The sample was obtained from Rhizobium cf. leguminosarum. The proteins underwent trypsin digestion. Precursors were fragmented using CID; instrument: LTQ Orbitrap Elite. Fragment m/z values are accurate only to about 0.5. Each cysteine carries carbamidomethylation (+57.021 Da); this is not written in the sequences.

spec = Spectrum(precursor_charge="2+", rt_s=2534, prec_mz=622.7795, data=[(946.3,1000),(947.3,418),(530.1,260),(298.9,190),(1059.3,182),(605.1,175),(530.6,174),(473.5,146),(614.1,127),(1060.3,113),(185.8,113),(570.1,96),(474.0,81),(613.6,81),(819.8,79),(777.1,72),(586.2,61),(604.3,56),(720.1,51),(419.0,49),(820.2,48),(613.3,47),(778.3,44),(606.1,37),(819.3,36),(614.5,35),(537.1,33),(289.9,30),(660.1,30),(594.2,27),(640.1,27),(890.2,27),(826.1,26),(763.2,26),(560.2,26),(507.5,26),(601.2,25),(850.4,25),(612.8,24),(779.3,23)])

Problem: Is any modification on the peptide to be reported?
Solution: Nope.

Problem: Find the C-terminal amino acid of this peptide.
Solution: R (arginine).

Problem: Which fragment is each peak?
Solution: 289.9 (y(2)); 419.0 (y(3)); 605.1 (y(4)); 720.1 (y(5)); 946.3 (y(7)); 473.5 (y(7)++); 1059.3 (y(8)); 530.1 (y(8)++); 594.2 (y(9)++); 185.8 (b(2)); 298.9 (b(3)); 640.1 (b(6)); 826.1 (b(7)); 613.6 (precursor-H2O++); 606.1 (y(4) M+1); 947.3 (y(7) M+1); 1060.3 (y(8) M+1)

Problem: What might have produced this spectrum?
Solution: GQLPEDWEDR (confidence 99%)

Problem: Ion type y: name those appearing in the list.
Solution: y2, y3, y4, y5, y7, y8 and y9.

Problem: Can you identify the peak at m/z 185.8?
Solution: The ion at m/z 185.8 is b(2), corresponding to the first 2 residues (GQ), charge 1+.

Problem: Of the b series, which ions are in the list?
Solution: b2, b3, b6 and b7.

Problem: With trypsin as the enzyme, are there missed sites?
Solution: No.